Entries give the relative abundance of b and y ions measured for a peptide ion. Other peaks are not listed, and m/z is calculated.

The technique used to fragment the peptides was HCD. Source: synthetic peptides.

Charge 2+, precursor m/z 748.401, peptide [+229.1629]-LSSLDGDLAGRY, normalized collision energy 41
182.081	5	y1+
338.182	4	y2+
343.254	25	b1+
395.204	6	y3+
430.286	15	b2+
466.241	7	y4+
517.318	21	b3+
579.325	75	y5+
630.402	18	b4+
657.864	4	b11++
694.352	3	y6+
745.429	39	b5+
751.373	68	y7+
802.451	8	b6+
866.400	8	y8+
917.478	100	b7+
979.484	3	y9+
1030.562	9	b8+
1066.516	5	y10+
1101.599	6	b9+
1153.548	16	y11+
1158.620	7	b10+

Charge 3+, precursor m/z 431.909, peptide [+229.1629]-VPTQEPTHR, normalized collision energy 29
175.119	16	y1+
255.643	32	y4++
312.178	7	y2+
329.239	46	b1+
413.226	12	y3+
510.278	100	y4+
527.339	29	b3+
639.321	20	y5+
655.398	23	b4+
767.379	6	y6+
784.440	13	b5+

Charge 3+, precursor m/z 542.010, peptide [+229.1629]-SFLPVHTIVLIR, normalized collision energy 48
175.119	33	y1+
288.203	5	y2+
317.202	42	b1+
401.287	7	y3+
455.771	3	b6++
464.271	100	b2+
500.355	11	y4+
506.295	1	b7++
577.355	89	b3+
613.440	12	y5+
674.407	9	b4+
714.487	16	y6+
773.476	12	b5+
851.546	4	y7+

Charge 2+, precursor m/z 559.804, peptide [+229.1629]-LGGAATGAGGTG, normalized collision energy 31
177.087	39	y2+
234.108	10	y3+
343.254	6	b1+
400.276	5	b2+
457.297	6	b3+
528.334	31	b4+
599.371	65	b5+
700.419	51	b6+
757.441	69	b7+
828.478	100	b8+
885.499	66	b9+
942.521	48	b10+

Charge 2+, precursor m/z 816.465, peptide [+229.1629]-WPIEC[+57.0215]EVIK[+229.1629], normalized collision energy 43
376.276	100	y1+
416.250	91	b1+
489.360	55	y2+
513.302	7	b2+
588.428	29	y3+
626.386	12	b3+
717.471	10	y4+
755.429	11	b4+
877.501	14	y5+
915.460	5	b5+
1006.544	12	y6+
1044.502	14	b6+
1119.628	4	y7+
1143.571	4	b7+
1216.681	14	y8+

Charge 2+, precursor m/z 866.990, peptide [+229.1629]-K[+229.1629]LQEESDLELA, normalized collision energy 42
203.139	5	y2+
543.832	20	b5++
587.348	8	b6++
587.428	15	b1+
644.861	100	b7++
700.512	4	b2+
701.403	4	b8++
765.924	2	b9++
828.571	4	b3+
957.613	3	b4+
1086.656	2	b5+
1288.715	7	b7+

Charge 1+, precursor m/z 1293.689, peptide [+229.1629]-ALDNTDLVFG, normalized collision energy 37
301.207	24	b1+
414.291	13	b2+
529.318	43	b3+
643.361	13	b4+
744.409	6	b5+
859.436	100	b6+
972.520	19	b7+
1071.588	5	b8+

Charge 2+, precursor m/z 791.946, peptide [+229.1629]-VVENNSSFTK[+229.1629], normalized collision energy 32
329.239	100	b1+
376.276	53	y1+
428.307	45	b2+
477.323	28	y2+
557.350	54	b3+
624.392	22	y3+
671.393	20	b4+
711.424	20	y4+
785.435	23	b5+
798.456	31	y5+
872.468	16	b6+
912.499	23	y6+
959.500	11	b7+
1026.542	34	y7+
1106.568	12	b8+
1155.584	38	y8+
1207.616	14	b9+
1254.653	54	y9+

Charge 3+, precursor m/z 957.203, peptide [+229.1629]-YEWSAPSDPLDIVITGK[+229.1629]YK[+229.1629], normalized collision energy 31
376.276	31	y1+
393.234	11	b1+
477.313	10	y4++
522.276	26	b2+
527.837	14	y5++
539.339	18	y2+
584.379	18	y6++
633.913	14	y7++
690.455	30	y8++
708.355	16	b3+
747.968	11	y9++
795.387	25	b4+
853.037	100	y11++
866.425	86	b5+
896.597	8	y3+
953.618	33	y4+
1002.593	48	y14++
1038.111	13	y15++
1050.509	9	b7+
1054.666	50	y5+
1081.627	10	y16++
1165.536	92	b8+
1167.750	41	y6+
1174.667	13	y17++
1239.188	7	y18++
1247.667	11	b18++
1266.819	24	y7+
1379.903	5	y8+
1490.700	18	b11+
1494.930	3	y9+
1603.784	3	b12+

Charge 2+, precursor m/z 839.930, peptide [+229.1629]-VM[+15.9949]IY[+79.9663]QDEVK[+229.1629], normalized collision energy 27
329.239	86	b1+
376.276	90	y1+
475.344	37	y2+
476.274	22	b2+
589.358	14	b3+
604.387	100	y3+
719.414	12	y4+
1075.473	58	b6+
1090.502	16	y6+
1203.586	14	y7+
1204.516	20	b7+
1303.584	21	b8+
1350.621	31	y8+

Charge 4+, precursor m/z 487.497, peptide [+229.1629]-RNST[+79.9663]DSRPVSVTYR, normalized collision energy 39
175.119	40	y1+
193.639	10	b1++
250.661	8	b2++
294.177	4	b3++
338.182	10	y2+
386.271	3	b1+
393.875	3	y10+++
411.229	5	y7++
439.230	31	y3+
442.197	4	b5++
489.280	6	y8++
532.796	100	y9++
538.298	14	y4+
590.309	16	y10++
625.330	38	y5+
724.399	7	y6+
821.452	23	y7+

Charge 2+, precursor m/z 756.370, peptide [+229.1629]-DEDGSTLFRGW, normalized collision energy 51
205.097	14	y1+
262.119	9	y2+
345.197	65	b1+
418.220	7	y3+
474.240	39	b2+
565.288	6	y4+
589.267	100	b3+
646.288	47	b4+
678.372	3	y5+
733.320	49	b5+
834.368	15	b6+
923.473	6	y8+
947.452	2	b7+

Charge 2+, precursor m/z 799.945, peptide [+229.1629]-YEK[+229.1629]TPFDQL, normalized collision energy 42
132.102	4	y1+
260.160	5	y2+
393.234	34	b1+
490.794	24	b4++
522.276	42	b2+
539.311	16	y7++
612.855	14	b6++
619.309	13	y5+
670.369	100	b7++
734.398	6	b8++
879.534	9	b3+
980.582	4	b4+
1077.614	4	y7+